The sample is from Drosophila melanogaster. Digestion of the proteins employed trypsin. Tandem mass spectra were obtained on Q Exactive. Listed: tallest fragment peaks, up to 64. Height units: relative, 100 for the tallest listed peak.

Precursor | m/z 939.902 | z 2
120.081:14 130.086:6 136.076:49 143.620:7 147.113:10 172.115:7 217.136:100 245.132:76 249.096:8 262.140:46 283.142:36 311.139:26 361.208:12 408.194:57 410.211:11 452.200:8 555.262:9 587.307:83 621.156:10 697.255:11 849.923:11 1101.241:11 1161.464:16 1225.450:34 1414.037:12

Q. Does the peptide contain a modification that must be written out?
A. Yes, the peptide carries oxidation on M8 and oxidation on M10.

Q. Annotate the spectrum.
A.
147.113	y(1) +K
262.140	y(2) +D
361.208	y(3) +V
587.307	y(5) +PE
245.132	b(2) +MI
408.194	b(3) +Y
555.262	b(4) +F
130.086	y(1)-NH3
1161.464	y(10)-CH4SO
217.136	a(2)
283.142	int YF-CO
311.139	int YF
120.081	imm(F)
136.076	imm(Y)

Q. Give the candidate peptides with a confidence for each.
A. MIYFVDDM[+15.9949]NM[+15.9949]PEVDK [99%]

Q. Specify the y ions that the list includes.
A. y1, y2, y3 and y5.

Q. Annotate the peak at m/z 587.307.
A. Peak m/z 587.307 -> y(5): the last 5 residues (PEVDK), charge 1+.

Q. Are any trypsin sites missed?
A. No, none.

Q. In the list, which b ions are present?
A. b2, b3 and b4.